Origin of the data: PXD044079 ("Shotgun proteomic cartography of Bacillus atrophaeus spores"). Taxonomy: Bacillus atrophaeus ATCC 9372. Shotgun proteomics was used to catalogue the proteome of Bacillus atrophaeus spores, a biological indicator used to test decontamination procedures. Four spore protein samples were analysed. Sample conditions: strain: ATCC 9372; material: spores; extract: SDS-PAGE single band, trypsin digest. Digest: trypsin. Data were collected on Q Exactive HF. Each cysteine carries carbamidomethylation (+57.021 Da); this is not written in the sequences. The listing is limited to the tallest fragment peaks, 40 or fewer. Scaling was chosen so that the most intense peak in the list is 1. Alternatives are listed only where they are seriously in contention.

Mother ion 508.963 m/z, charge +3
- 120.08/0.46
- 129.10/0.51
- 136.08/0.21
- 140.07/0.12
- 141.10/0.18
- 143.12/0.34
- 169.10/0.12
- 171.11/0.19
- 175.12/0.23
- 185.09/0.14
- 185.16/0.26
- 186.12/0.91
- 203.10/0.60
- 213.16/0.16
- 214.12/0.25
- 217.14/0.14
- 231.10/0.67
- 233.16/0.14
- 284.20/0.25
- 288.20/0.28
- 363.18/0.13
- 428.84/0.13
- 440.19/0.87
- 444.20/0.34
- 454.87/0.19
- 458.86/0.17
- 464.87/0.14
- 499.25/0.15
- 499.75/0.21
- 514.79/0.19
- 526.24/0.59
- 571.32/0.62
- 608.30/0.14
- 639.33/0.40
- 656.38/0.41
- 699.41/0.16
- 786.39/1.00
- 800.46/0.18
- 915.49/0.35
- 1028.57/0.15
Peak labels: 175.12 (y1), 288.20 (y2), 571.32 (y5), 699.41 (y6), 800.46 (y7), 915.49 (y8), 1028.57 (y9), 514.79 (y9^2), 656.38 (y12^2), 214.12 (b2), 186.12 (a2), 284.20 (int(GIL))
Peptide matches:
- NVGILLDTKGPEIR, 99%
Modifications: none | Chemical formula: C67H117N19O21 | Calculated monoisotopic mass: 1523.8671 Da | Bond coverage: 8 of 13 | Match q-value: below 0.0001 | Source protein: Pyruvate kinase (BATR1942_12375, A0ABM5M011) | Location: 60-73 | Taxon: Bacillus atrophaeus | Measured neutral mass: 1523.867 Da | Order taken from the database: N1-V2, G3-L5, G10-E12